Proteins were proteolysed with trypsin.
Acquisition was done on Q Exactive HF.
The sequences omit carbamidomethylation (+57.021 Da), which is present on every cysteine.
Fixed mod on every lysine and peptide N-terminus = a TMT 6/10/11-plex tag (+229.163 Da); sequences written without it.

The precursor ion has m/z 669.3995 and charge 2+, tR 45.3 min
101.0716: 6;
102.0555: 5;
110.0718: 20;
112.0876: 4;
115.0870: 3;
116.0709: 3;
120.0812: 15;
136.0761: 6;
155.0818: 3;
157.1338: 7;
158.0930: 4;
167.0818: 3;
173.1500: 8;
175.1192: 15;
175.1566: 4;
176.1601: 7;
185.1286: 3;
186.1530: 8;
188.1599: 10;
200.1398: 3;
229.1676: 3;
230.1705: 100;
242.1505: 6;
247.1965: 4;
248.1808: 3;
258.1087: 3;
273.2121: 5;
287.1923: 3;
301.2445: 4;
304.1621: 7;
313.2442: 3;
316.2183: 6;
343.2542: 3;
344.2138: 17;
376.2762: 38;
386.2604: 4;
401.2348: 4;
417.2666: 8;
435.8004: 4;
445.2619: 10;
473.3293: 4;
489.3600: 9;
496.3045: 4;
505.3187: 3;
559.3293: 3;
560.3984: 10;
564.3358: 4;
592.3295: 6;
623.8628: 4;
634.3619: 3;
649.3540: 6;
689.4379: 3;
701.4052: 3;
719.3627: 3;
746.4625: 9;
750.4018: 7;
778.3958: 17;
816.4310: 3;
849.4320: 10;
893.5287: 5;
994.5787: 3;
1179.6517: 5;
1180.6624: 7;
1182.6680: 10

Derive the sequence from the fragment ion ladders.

The precursor's neutral mass is 1336.784 Da, given m/z 669.3995 and charge 2+.

y-ion ladder, read starting at the C-terminus, from H2O plus a proton (19.018):
y1 376.2762: +357.2584 = K(+229.16)
y2 489.3600: +113.0838 = L/I
y3 560.3984: +71.0384 = A
y4 689.4379: +129.0395 = E
y5 746.4625: +57.0246 = G
y6 893.5287: +147.0662 = F
y7 994.5787: +101.0500 = T
Interval from the last y ion to the full peptide (MH+): 343.21 = N with the terminal +229.16

b ladder as read from the N-terminus, with a proton (1.007) as the base:
b1 344.2138: +343.2065 = N with the terminal +229.16
b2 445.2619: +101.0481 = T
b3 592.3295: +147.0676 = F
b4 649.3540: +57.0245 = G
b5 778.3958: +129.0418 = E
b6 849.4320: +71.0362 = A
From: last b ion; to: whole peptide (MH+ - H2O); difference: 470.35 = a gap that could be K(+229.16) + L/I

The match is the peptide NTFGEALK. Its calculated mass is 1336.776 Da. Caveat: nothing in these steps tells L from I.

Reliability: confident
Fragment assignments: 376.2762 [y1]; 489.3600 [y2]; 560.3984 [y3]; 689.4379 [y4]; 746.4625 [y5]; 893.5287 [y6]; 994.5787 [y7]; 344.2138 [b1]; 445.2619 [b2]; 592.3295 [b3]; 649.3540 [b4]; 778.3958 [b5]; 849.4320 [b6]; 316.2183 [a1]; 417.2666 [a2]; 564.3358 [a3]; 750.4018 [a5]; 258.1087 [internal GEA]; 102.0555 [imm E]; 120.0812 [imm F]; 230.1705 [whole tag]